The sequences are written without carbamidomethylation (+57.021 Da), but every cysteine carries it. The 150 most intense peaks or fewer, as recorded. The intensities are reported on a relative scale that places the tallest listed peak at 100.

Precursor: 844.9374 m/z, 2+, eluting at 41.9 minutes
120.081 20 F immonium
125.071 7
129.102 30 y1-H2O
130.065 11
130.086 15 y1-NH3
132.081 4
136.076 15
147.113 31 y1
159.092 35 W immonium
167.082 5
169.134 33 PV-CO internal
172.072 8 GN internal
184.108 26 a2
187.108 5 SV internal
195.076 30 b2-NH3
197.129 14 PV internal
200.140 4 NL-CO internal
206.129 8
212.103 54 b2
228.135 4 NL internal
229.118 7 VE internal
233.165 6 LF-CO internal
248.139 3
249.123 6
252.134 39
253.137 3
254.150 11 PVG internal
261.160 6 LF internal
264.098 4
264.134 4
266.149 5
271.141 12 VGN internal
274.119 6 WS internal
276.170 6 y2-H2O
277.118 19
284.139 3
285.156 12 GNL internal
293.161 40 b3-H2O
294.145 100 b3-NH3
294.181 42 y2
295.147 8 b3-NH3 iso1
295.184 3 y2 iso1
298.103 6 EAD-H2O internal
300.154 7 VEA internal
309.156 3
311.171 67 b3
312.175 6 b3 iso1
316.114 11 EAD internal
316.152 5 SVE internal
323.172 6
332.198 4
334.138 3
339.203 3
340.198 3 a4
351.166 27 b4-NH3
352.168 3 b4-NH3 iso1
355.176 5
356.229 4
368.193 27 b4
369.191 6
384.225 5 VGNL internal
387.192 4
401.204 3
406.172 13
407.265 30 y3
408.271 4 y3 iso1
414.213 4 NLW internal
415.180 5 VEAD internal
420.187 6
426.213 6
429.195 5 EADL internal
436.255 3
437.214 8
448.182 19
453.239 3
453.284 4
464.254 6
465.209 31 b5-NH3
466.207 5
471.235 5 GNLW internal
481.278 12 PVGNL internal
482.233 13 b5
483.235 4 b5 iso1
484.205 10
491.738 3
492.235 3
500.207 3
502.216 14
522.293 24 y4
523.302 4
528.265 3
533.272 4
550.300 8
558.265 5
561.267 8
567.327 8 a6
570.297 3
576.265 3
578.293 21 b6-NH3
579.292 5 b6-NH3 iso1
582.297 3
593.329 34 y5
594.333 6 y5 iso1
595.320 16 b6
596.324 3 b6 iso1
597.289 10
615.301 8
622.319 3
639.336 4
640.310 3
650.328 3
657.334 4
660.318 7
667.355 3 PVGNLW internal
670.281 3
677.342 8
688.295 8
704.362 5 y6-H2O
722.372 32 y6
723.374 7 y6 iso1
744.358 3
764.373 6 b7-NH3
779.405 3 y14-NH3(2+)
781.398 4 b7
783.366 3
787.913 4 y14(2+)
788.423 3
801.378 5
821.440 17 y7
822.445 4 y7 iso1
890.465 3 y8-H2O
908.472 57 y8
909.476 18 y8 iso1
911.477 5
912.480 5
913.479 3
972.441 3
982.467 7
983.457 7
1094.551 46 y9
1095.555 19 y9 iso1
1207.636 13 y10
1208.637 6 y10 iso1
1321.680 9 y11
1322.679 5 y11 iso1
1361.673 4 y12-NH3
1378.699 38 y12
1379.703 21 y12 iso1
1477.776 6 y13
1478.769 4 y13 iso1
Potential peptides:
- NPVGNLWSVEADLFK [99%]
Formula: C78H117N19O23
Theoretical neutral mass: 1687.8570 Da
Error: +1.9 ppm
Backbone bonds with an ion: 14 of 14
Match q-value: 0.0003
Protein match: Tyrosinase copper-binding domain-containing protein (M513_03173, A0A085N949)
Location: 28-42
Taxon: Trichuris suis
Stretches of unproven order: none

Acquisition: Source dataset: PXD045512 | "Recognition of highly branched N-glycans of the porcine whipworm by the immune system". Taxon: Trichuris suis. Digestion protease: trypsin. Measured on Q Exactive.